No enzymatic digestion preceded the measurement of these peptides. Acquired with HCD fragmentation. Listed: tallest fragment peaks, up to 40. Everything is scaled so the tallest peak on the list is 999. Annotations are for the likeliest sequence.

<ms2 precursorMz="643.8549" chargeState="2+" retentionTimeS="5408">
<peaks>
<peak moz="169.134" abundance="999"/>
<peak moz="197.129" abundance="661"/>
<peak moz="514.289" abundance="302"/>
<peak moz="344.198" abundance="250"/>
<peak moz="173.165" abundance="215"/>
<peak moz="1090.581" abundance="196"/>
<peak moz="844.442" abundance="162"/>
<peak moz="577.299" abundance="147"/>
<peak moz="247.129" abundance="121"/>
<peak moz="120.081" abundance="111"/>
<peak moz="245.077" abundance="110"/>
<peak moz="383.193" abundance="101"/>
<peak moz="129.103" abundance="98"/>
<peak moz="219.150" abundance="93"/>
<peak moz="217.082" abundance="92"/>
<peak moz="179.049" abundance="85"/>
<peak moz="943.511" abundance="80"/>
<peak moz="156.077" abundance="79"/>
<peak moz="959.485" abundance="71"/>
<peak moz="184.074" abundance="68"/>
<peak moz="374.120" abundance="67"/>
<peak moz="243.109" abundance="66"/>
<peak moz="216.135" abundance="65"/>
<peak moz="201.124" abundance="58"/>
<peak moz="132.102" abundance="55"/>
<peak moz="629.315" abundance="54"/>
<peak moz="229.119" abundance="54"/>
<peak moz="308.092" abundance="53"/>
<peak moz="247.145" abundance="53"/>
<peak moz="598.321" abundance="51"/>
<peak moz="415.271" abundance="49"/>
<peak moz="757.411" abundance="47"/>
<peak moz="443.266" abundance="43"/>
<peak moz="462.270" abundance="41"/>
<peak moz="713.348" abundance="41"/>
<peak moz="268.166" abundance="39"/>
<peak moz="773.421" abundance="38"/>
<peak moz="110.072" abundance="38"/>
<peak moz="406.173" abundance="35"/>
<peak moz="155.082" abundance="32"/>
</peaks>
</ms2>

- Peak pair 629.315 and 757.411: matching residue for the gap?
  The peaks are 128.096 apart, matching lysine (K) with residue mass 128.095.

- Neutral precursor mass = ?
  1285.695 Da, found by subtracting 1.00728 from the m/z and multiplying the difference by 2.

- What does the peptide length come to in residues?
  Residue count: 12.

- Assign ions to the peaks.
  imm F = 120.081; y1 = 132.102; internal PG = 155.082; a2 = 169.134; b2 = 197.129; internal SK = 216.135; internal VF-CO = 219.150; y2-H2O = 229.119; y2 = 247.129; internal VF = 247.145; internal PGL = 268.166; b3 = 344.198; internal DPGL = 383.193; a4 = 415.271; b4 = 443.266; internal FVSK = 462.270; y5 = 514.289; y6 = 629.315; y7 = 757.411; b7 = 773.421; y8 = 844.442; y9 = 943.511; y10 = 1090.581

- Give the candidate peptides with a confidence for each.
  PVFVSKDPGLDL 0.99